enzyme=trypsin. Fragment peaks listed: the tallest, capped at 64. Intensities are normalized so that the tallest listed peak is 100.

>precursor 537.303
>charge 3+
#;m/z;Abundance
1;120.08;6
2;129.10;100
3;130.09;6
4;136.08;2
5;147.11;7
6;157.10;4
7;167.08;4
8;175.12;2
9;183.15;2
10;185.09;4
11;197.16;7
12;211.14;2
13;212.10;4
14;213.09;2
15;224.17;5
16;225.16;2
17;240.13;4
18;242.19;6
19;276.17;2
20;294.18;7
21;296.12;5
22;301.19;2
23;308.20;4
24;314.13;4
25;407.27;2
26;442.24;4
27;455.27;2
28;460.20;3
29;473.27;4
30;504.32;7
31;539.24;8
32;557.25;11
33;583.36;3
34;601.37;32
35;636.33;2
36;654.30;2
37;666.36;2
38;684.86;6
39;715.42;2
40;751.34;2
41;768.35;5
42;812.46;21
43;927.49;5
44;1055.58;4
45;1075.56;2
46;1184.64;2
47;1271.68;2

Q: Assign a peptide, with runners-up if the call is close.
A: KLPSEKDPNPPLFK
Confidence in the match: 0.99

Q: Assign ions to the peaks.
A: 120.08 -> Imm-F | 129.10 -> y1-18 | 130.09 -> y1-17 | 147.11 -> y1 | 224.17 -> b2-18 | 225.16 -> b2-17 | 242.19 -> b2 | 276.17 -> y2-18 | 294.18 -> y2 | 296.12 -> int. PSE-18 | 301.19 -> y5^2 | 308.20 -> int. PPL | 314.13 -> int. PSE | 455.27 -> int. PPLF | 460.20 -> int. SEKD | 504.32 -> y4 | 557.25 -> int. PSEKD | 601.37 -> y5 | 636.33 -> y11^2 | 666.36 -> int. PNPPLF | 684.86 -> y12^2 | 715.42 -> y6 | 812.46 -> y7 | 927.49 -> y8 | 1055.58 -> y9

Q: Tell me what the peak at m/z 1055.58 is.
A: mz=1055.58; ion=y9; description=the last 9 residues (KDPNPPLFK), charge 1+

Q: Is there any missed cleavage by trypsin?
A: Yes: after K1 and K6 (2 in all).

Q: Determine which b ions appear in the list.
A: b2.

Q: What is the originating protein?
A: 60S ribosomal protein L18a (AaeL_AAEL006785, A0A1S4FEM4, Aedes aegypti), residues 16 to 29.